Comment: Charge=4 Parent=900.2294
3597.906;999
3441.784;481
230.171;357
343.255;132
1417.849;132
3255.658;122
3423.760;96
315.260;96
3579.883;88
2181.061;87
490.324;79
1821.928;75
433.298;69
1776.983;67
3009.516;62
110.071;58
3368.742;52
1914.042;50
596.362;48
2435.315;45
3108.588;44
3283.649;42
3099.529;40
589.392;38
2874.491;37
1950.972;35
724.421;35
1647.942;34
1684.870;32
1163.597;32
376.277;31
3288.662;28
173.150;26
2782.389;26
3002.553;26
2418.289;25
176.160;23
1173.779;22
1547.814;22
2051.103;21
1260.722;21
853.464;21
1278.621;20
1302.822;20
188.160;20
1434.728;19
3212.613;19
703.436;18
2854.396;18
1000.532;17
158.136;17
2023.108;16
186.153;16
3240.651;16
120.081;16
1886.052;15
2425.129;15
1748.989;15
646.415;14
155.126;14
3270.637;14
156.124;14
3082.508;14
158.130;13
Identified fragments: 376.277 -> y1 +K(+229.16) | 433.298 -> y2 +G | 596.362 -> y3 +Y | 724.421 -> y4 +Q | 853.464 -> y5 +E | 1000.532 -> y6 +F | 1163.597 -> y7 +Y | 1278.621 -> y8 +D | 1434.728 -> y9 +R | 1547.814 -> y10 +L | 1684.870 -> y11 +H | 1821.928 -> y12 +H | 1950.972 -> y13 +E | 2181.061 -> y15 +TE | 2425.129 -> y17 +ED | 2782.389 -> y18 +K(+229.16) | 3009.516 -> y21 +GGI | 3108.588 -> y22 +V | 3255.658 -> y23 +F | 343.255 -> b1 +(+229.16)-I | 490.324 -> b2 +F | 589.392 -> b3 +V | 646.415 -> b4 +G | 703.436 -> b5 +G | 1173.779 -> b7 +IK(+229.16) | 1302.822 -> b8 +E | 1417.849 -> b9 +D | 1647.942 -> b11 +TE | 1776.983 -> b12 +E | 1914.042 -> b13 +H | 2051.103 -> b14 +H | 2435.315 -> b17 +LRD | 2874.491 -> b20 +YFE | 3002.553 -> b21 +Q | 2418.289 -> b17-17 | 315.260 -> a1 | 1748.989 -> a12 | 1886.052 -> a13 | 2023.108 -> a14 | 3597.906 -> p | 110.071 -> immonium H | 120.081 -> immonium F | 230.171 -> intact tag
Proposed peptide: (+229.16)-IFVGGIK(+229.16)EDTEEHHLRDYFEQYGK(+229.16)
Confidence: almost certain
Modifications: a TMT 6/10/11-plex tag on the N-terminus, a TMT 6/10/11-plex tag on K7 and a TMT 6/10/11-plex tag on K24 | Chemical formula: C156[13C]12H252N37[15N]3O47 | Precursor mass error: +0.4 ppm | Matched intensity: 75% | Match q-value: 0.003 | Precursor neutral mass: 3596.888 Da

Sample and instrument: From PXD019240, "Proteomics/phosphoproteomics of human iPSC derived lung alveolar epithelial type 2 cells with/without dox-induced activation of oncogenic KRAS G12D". Source organism: Homo sapiens. Recorded for this sample: strain: iPSC line with NKX2-1 GFP and SFTPC tdTomato reporters; material: iPSC-derived alveolar epithelial type 2 cells; genotype: doxycycline-inducible KRAS G12D in AAVS1; extract: whole proteome; tmt mix: doxycycline vs vehicle. Digestion of the proteins employed trypsin. Tandem mass spectra were obtained on Q Exactive HF-X. Where isotope peaks gave a fragment's charge, it was converted to its singly charged m/z.